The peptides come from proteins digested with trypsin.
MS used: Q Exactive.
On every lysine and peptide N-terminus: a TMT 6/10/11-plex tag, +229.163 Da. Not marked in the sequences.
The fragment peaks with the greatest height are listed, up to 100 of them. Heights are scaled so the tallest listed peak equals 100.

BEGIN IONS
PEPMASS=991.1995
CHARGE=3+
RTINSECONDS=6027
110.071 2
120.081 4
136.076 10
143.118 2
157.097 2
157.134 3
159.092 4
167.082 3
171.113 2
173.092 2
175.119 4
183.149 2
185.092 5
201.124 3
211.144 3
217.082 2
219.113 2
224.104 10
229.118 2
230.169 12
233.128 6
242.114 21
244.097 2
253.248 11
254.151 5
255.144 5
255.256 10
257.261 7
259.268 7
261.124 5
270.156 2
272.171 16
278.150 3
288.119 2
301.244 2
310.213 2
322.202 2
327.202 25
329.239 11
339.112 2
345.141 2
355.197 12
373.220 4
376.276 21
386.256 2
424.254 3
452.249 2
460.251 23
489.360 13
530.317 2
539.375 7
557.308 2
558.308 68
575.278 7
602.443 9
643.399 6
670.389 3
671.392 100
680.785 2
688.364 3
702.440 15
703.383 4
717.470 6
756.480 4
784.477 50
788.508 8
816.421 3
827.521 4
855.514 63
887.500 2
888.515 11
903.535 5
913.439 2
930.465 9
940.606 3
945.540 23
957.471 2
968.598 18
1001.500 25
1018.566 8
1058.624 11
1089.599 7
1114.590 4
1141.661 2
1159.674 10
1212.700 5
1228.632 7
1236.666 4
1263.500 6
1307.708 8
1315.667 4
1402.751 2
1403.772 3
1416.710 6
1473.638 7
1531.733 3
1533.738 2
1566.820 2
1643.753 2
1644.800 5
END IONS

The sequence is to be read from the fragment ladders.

The precursor m/z of 991.1995 at charge 3+ translates to a neutral mass of 2970.577 Da.

y ladder as read from the C-terminus, with water plus a proton (19.018) as the base:
y1 376.276: +357.258 = K(+229.16)
y2 489.360: +113.084 = L/I
y3 602.443: +113.083 = L/I
y4 717.470: +115.027 = D
y5 788.508: +71.038 = A
y6 903.535: +115.027 = D
y7 1018.566: +115.031 = D
y8 1089.599: +71.033 = A
y9 1236.666: +147.067 = F
y10 1307.708: +71.042 = A
How far from the last y ion to MH+? 1663.88 = a stretch that the mass alone does not identify

Start at 1.007 (a proton) and follow the b series from the N-terminus:
b1 329.239: +328.232 = V with the terminal +229.16
b3 539.375: +210.136 = possibly L/I + P
b4 702.440: +163.065 = Y
b5 888.515: +186.075 = W
b6 945.540: +57.025 = G
b7 1058.624: +113.084 = L/I
b8 1159.674: +101.050 = T
b? 1402.751: +243.077 = possibly D + Q, or E + N

From b 1402.751, y 1307.708 and the neutral mass: 262.13 = possibly V + Y

That gives V(210.136 Da)YWGLT(243.077 Da)(262.13 Da)AFADDADLLK; these steps do not settle the rest. I and L are not distinguished.

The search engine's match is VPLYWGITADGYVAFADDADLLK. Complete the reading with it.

The gap of 210.136 is PL, calculated 210.137.
The gap of 243.077 is ADG, calculated 243.086.
The gap of 262.13 is YV, calculated 262.132.
Calculated mass 2970.578 Da; observed 2970.577 Da.

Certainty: near certain
Fragment assignments: y1+ +K at 376.28 | y2+ +L at 489.36 | y3+ +L at 602.44 | y4+ +D at 717.47 | y5+ +A at 788.51 | y6+ +D at 903.54 | y7+ +D at 1018.57 | y8+ +A at 1089.60 | y9+ +F at 1236.67 | y10+ +A at 1307.71 | b1+ +V at 329.24 | b3+ +PL at 539.38 | b4+ +Y at 702.44 | b5+ +W at 888.52 | b6+ +G at 945.54 | b7+ +I at 1058.62 | b8+ +T at 1159.67 | b11+ +ADG at 1402.75 | b8-H2O+ at 1141.66 | b9-H2O+ at 1212.70 | a1+ at 301.24 | int TAD at 288.12 | int TADG at 345.14 | imm F at 120.08 | imm Y at 136.08 | imm W at 159.09 | tag ion at 230.17